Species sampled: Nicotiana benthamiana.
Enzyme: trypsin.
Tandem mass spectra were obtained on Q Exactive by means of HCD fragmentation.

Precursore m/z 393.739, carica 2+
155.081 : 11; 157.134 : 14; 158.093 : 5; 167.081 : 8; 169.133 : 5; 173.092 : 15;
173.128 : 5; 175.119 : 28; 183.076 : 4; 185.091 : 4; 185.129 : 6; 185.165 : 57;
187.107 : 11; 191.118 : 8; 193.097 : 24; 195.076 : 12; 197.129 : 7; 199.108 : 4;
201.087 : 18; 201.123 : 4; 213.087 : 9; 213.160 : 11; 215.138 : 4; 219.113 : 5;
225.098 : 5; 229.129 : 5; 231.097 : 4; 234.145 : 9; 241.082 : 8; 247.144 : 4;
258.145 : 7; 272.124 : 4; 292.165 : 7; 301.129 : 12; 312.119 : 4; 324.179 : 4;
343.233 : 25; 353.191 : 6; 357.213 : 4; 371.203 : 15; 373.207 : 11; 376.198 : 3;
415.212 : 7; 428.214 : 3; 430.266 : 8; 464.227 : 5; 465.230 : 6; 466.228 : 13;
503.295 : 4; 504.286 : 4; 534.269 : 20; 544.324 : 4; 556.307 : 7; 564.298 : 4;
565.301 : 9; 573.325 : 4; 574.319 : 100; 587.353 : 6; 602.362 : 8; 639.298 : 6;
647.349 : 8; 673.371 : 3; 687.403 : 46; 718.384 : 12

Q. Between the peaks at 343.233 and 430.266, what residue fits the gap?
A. The gap is 87.033, which matches serine (S), residue mass 87.032.

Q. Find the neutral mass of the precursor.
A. 785.463 Da. Working: subtract the proton mass 1.00728 from the m/z, then multiply by 2.

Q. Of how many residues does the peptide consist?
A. 8 residues in total.

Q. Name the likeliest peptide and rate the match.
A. VLGSSPVK
Confidence: strong, 95%
Alternative assignments: nothing close

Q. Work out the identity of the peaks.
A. 574.319 (y6), 185.165 (a2), 687.403 (y7), 343.233 (y3), 213.160 (b2), 430.266 (y4), 556.307 (y6-H2O), 258.145 (int LGS), 272.124 (int SSP), 357.213 (b4)
Probably co-isolated: EEAEALYHSK/3 at m/z 392.86, with 234.145 (y2), 371.203 (y3), 534.269 (y4), 647.349 (y5), 718.384 (y6)